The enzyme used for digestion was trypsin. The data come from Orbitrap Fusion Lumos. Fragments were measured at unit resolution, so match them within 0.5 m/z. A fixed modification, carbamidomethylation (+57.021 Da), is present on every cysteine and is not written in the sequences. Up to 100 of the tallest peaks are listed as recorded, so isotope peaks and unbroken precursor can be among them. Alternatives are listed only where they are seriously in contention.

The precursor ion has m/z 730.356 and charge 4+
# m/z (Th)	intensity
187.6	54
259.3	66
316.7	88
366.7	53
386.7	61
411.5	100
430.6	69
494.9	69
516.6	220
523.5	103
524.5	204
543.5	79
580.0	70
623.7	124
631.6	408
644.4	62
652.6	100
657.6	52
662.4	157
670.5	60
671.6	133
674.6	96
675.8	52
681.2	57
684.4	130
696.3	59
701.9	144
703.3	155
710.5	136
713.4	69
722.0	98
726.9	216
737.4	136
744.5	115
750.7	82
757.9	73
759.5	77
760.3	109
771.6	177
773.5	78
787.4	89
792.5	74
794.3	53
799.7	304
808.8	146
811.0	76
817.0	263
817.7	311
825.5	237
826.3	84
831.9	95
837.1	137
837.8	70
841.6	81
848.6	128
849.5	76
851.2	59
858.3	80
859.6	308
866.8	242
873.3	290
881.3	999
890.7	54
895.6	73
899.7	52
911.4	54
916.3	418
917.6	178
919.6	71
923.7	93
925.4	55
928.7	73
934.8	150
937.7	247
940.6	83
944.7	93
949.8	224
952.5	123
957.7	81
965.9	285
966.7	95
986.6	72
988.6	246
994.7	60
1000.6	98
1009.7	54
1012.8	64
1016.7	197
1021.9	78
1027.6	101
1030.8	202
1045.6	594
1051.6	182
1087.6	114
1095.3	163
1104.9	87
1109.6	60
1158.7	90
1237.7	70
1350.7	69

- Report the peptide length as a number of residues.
  Number of residues: 27.

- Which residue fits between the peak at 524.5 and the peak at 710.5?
  Difference 186.0, in line with tryptophan (W) (residue mass 186.1).

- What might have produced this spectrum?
  1. DASHLWGQGVHDTIDQIGEEVDGKVGR | very high, 99%

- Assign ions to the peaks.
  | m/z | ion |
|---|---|
| 881.3 | b16^2+ |
| 1045.6 | y10 |
| 631.6 | y6 |
| 859.6 | y8 |
| 817.0 | b15^2+ |
| 937.7 | b17^2+ |
| 988.6 | y9 |
| 516.6 | y5 |
| 524.5 | b5 |
| 1030.8 | b19^2+ |
| 1051.6 | b10 |
| 1095.3 | b20^2+ |
| 703.3 | b13^2+ |
| 934.8 | y17^2+ |
| 808.8 | y15^2+ |
| 837.1 | y23^3+ |
| 737.4 | y21^3+ |
| 710.5 | b6 |
| 623.7 | y17^3+ |
| 952.5 | b9 |
| 523.5 | y10^2+ |
| 1027.6 | y10-H2O |
| 652.6 | b12^2+ |
| 1158.7 | y11 |
| 750.7 | b14-H2O^2+ |
| 841.6 | y8-H2O |
| 759.5 | b14^2+ |
| 895.6 | b8 |
| 580.0 | y11^2+ |
| 430.6 | y8^2+ |
| 494.9 | y9^2+ |
| 1012.8 | y19^2+ |